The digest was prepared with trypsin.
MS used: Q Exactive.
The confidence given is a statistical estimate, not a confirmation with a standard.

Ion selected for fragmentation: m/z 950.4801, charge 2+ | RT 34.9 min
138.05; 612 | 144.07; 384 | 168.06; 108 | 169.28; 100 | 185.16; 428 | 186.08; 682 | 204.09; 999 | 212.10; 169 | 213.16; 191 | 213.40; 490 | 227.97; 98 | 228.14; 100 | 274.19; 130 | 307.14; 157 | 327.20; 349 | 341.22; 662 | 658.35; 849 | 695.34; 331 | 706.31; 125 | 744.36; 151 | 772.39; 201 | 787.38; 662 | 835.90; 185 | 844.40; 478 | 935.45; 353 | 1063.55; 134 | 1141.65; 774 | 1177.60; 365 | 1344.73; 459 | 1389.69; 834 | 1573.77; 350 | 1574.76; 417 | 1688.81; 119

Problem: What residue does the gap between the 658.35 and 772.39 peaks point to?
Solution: The gap amounts to 114.04; the matching residue is asparagine (N) at residue mass 114.04.

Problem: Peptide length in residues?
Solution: 17 amino acid residues.

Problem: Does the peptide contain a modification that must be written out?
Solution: Negative.

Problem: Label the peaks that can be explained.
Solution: {"274.19": "y2", "658.35": "y6", "772.39": "y7", "935.45": "y8", "1063.55": "y9", "1177.60": "y10", "695.34": "y12++", "1573.77": "y14", "787.38": "y14++", "844.40": "y15++", "213.16": "b2", "327.20": "b3", "835.90": "y15-NH3++", "185.16": "a2", "212.10": "internal-NP", "228.14": "internal-IN", "1574.76": "y14 isotope"}

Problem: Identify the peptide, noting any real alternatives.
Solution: VINPSPDNKYNPGTEVR [0.99]